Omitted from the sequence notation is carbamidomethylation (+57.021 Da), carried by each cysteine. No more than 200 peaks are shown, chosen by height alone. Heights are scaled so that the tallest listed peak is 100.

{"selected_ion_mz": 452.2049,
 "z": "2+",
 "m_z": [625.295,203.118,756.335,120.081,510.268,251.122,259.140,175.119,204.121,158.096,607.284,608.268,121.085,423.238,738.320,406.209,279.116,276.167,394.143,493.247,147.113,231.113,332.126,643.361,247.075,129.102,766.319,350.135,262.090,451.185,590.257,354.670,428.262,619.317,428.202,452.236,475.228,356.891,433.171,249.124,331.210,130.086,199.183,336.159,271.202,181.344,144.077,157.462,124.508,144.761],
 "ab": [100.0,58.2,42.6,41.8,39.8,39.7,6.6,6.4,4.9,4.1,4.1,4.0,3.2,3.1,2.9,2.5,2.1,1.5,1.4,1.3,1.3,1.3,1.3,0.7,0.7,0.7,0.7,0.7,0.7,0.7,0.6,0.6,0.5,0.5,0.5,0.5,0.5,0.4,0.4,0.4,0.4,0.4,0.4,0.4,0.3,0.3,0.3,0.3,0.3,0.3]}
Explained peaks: 175.119 = y1 +R; 276.167 = y2 +T; 423.238 = y3 +F; 510.268 = y4 +S; 625.295 = y5 +D; 756.335 = y6 +M; 279.116 = b2 +FM; 394.143 = b3 +D; 259.140 = y2-NH3; 406.209 = y3-NH3; 607.284 = y5-H2O; 608.268 = y5-NH3; 738.320 = y6-H2O; 251.122 = a2; 231.113 = int. FT-H2O; 247.075 = int. MD; 249.124 = int. FT; 332.126 = int. DSF-H2O; 336.159 = int. SFT; 350.135 = int. DSF; 451.185 = int. DSFT; 120.081 = imm F; 121.085 = imm F isotope
Peptide: FMDSFTR (firm)
PTMs: none; Molecular formula: C40H58N10O12S; Calculated mass: 902.3956 Da; Precursor mass error: -0.4 ppm; Share of listed intensity explained: 79%; Backbone bonds with an ion: 6 of 6; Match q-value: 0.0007; Species: Trichoplusia ni; Stretches of unproven order: none

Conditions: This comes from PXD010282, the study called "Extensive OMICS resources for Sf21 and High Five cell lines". The study covers Spodoptera frugiperda and Trichoplusia ni. Experimental condition: strain: High Five; material: cells; extract: tryptic peptides, high pH reversed-phase prefractionated; method: MaxQuant Andromeda peak list, HCD FTMS. enzyme=trypsin. Fragment m/z values are singly charged equivalents where a charge could be assigned, and as recorded otherwise.